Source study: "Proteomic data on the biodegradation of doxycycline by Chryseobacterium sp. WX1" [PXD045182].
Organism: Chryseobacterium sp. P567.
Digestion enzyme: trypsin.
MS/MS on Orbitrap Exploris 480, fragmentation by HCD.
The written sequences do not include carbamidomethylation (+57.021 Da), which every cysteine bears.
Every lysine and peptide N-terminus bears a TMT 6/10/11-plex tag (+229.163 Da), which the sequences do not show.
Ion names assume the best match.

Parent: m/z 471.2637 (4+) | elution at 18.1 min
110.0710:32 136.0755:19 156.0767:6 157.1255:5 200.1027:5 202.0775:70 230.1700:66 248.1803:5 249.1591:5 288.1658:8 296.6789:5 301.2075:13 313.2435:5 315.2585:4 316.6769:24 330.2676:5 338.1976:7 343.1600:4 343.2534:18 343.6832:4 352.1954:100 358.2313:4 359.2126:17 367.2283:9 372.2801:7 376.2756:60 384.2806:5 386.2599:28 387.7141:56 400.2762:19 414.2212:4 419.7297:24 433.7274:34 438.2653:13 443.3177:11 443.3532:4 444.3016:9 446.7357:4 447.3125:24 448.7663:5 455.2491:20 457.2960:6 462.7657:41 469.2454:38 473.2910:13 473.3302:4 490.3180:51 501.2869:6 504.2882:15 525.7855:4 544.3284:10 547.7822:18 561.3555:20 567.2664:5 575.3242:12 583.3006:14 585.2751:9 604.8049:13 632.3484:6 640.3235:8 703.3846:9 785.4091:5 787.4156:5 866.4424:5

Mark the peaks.
110.07 (immonium H), 136.08 (immonium Y), 230.17 (tag ion), 316.68 (b3++), 343.16 (internal IDN), 343.68 (b4-NH3++), 352.20 (b4++), 367.23 (b1), 433.73 (b5++), 447.31 (y2), 504.29 (b2), 544.33 (y3-NH3), 547.78 (b7++), 561.36 (y3), 604.80 (b8++), 632.35 (b3), 703.38 (b4), 866.44 (b5)

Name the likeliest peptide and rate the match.
HHQAYIDNLNKA
Confidence in the match: almost certain, 99%

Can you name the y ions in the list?
y2 and y3.